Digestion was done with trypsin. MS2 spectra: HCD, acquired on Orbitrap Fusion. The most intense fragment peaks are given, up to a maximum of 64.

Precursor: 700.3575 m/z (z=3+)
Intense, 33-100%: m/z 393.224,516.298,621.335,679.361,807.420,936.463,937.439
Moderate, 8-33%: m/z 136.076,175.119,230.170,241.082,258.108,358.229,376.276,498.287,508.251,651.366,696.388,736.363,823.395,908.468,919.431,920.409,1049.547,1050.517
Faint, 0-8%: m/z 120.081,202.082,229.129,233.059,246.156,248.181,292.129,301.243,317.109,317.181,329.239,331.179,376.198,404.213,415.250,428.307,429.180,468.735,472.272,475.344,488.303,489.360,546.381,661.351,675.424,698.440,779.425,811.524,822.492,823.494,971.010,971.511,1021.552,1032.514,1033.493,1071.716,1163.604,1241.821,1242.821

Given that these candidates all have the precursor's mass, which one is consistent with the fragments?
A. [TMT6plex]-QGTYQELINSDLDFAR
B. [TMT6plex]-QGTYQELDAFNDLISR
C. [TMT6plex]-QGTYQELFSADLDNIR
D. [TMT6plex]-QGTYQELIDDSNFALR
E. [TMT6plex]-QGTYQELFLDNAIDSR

It's A: [TMT6plex]-QGTYQELINSDLDFAR. The b and y ion matches total 17 for A, 10 for B, 10 for C, 11 for D and 10 for E.

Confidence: almost certain, 99%
Peaks accounted for:
175.12 y1
246.16 y2
393.22 y3
508.25 y4
621.34 y5
736.36 y6
823.40 y7
937.44 y8
1050.52 y9
1163.60 y10
358.23 b1
415.25 b2
516.30 b3
679.36 b4
807.42 b5
936.46 b6
1049.55 b7
229.13 y2-NH3
376.20 y3-NH3
920.41 y8-NH3
1033.49 y9-NH3
498.29 b3-H2O
661.35 b4-H2O
919.43 b6-NH3
1032.51 b7-NH3
488.30 a3
651.37 a4
779.43 a5
908.47 a6
1021.55 a7
202.08 int(NS)
258.11 int(QE)
292.13 int(YQ)
317.11 int(NSD)
120.08 imm. F
136.08 imm. Y
230.17 tag ion